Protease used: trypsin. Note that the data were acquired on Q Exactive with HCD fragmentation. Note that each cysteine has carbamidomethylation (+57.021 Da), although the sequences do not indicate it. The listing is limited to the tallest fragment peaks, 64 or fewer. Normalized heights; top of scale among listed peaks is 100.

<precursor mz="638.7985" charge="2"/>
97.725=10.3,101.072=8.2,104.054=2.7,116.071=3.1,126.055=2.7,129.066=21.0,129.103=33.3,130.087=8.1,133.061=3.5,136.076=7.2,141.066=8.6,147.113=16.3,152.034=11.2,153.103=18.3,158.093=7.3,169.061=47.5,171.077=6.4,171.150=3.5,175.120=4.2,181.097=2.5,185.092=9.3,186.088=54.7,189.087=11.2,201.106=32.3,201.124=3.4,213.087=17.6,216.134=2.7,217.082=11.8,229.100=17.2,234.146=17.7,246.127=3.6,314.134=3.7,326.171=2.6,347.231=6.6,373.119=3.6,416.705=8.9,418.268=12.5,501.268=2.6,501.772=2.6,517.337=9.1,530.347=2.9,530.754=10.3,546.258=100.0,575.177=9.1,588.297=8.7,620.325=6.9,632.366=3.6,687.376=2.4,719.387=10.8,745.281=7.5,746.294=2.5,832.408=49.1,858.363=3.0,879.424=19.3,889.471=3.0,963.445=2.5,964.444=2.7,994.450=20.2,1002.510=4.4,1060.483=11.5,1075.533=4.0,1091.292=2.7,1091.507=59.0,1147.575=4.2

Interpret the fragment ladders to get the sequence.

Precursor: m/z 638.7985; charge: 2+; neutral mass: 1275.582 Da.

y-ion series, C-terminus onward, starting at 19.018 (water plus a proton):
y1 147.113: +128.095 = K
y2 234.146: +87.033 = S
y3 347.231: +113.085 = L/I
y4 418.268: +71.037 = A
y5 517.337: +99.069 = V
y6 632.366: +115.029 = D
y8 879.424: +247.058 = a gap that may be C(+57.02) + S (this step gives no order)
y9 994.450: +115.026 = D
y10 1091.507: +97.057 = P
Remainder from the last y ion to MH+: 185.08 = a gap that may be A + N, or G + Q (this step gives no order)

From these steps alone: <gap 185.08>PD<gap 247.058>DVALSK. Each L may be isoleucine.

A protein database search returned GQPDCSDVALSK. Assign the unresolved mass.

GQ weighs 185.080, for the gap of 185.08.
C[+57.0215]S weighs 247.063, for the gap of 247.058.
The whole peptide comes to 1275.577 Da, against 1275.582 measured.

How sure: almost certain, 99%
Labelled peaks: 101.072 (imm Q) | 129.103 (y1-18) | 130.087 (y1-17) | 147.113 (y1) | 158.093 (a2) | 169.061 (b2-17) | 185.092 (int. PD-28) | 186.088 (b2) | 201.124 (int. LS) | 213.087 (int. PD) | 216.134 (y2-18) | 234.146 (y2) | 347.231 (y3) | 373.119 (int. PDC) | 418.268 (y4) | 517.337 (y5) | 546.258 (y10^2) | 575.177 (int. PDCSD) | 632.366 (y6) | 879.424 (y8) | 994.450 (y9) | 1091.507 (y10)